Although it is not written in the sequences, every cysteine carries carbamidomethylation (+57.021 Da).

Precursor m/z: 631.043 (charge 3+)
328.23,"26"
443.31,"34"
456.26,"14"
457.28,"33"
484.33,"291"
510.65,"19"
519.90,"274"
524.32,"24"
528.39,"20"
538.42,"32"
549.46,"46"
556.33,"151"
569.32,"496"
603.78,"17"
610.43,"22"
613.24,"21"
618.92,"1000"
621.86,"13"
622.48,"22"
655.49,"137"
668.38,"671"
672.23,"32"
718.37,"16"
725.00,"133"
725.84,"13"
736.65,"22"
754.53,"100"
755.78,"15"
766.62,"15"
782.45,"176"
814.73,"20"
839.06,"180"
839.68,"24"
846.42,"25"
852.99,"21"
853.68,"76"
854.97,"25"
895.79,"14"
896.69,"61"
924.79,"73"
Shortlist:
1. VDLDLVVVAPNAK(+8)PPVAR(+10) (0.99)
Molecular formula: C73[13C]12H145N17[15N]6O24
Backbone bonds with an ion: 9 of 17
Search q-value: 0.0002
Protein match: Translation initiation factor IF-3 (infC, A6QHL4)
Residues: 45-62
Taxon: Staphylococcus aureus
Residues the ladder does not order: V1-D2, P10-K13, P14-R18
Interpreted peaks:
328.23  b3
443.31  b4
484.33  y9^2+
519.90  y10^2+
538.42  b5-H2O
549.46  y5
556.33  b5
569.32  y11^2+
618.92  y12^2+
655.49  b6
668.38  y13^2+
672.23  b13^2+
725.00  y14^2+
754.53  b7
782.45  y15^2+
839.06  y16^2+

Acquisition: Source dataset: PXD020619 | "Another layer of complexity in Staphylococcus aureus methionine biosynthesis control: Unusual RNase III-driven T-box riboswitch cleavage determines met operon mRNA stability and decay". Derived from Staphylococcus aureus subsp. aureus str. Newman. Sample details: strain: Newman; material: cells; medium: chemically defined medium without methionine; treatment: methionine addition after methionine deprivation; dose: 10 mM methionine. Enzymatic digestion was performed using trypsin. Fragment tolerance: 0.5 m/z.